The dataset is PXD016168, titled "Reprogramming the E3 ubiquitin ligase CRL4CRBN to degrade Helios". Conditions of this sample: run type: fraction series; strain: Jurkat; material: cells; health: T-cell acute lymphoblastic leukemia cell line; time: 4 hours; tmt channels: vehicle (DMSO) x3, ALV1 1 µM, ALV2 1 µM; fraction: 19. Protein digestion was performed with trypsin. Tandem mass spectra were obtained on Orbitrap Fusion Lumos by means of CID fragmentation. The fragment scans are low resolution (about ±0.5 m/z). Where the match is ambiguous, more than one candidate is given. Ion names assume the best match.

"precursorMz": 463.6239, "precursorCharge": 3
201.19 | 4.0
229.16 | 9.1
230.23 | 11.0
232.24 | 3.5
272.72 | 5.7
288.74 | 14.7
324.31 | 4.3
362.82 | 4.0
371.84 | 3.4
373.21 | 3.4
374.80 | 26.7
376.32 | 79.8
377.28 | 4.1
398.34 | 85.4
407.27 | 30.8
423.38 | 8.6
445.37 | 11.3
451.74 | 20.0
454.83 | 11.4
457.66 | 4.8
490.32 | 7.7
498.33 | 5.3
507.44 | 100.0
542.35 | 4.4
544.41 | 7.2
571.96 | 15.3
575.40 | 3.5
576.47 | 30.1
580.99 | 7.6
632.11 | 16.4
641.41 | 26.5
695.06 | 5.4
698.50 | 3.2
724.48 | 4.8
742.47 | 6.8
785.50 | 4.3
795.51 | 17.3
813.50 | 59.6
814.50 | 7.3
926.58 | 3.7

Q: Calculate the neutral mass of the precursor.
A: Using (m/z − 1.00728) × 3, the mass is 1387.850 Da.

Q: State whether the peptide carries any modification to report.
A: Yes. On the peptide: a TMT 6/10/11-plex tag on K11.

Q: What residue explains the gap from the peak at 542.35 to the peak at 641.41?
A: For a gap of 99.06, the match is valine (V), with residue mass 99.07.

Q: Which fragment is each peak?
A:
y1+	376.32
y2++	232.24
y3+	576.47
y3++	288.74
y4++	324.31
y5++	374.80
y9++	580.99
b2+	229.16
b5+	542.35
b6+	641.41
b7+	742.47
b7++	371.84
b8+	813.50
b8++	407.27
b9+	926.58
b10++	507.44
y2-H2O+	445.37
y9-H2O++	571.96
b7-H2O+	724.48
b7-H2O++	362.82
b8-H2O+	795.51
b8-H2O++	398.34
b9-H2O++	454.83
b10-H2O++	498.33
a2+	201.19
precursor-H2O+++	457.66
y1+ isotope	377.28
b8+ isotope	814.50

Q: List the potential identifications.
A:
1. VESLLVTAISK(tmt): confident, 99%

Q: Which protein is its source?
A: ATP-dependent RNA helicase DHX15 (DHX15, O43143), residues 453 to 463.

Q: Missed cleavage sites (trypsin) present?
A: The peptide contains none.

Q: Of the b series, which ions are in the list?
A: b2, b5, b6, b7, b8, b9 and b10.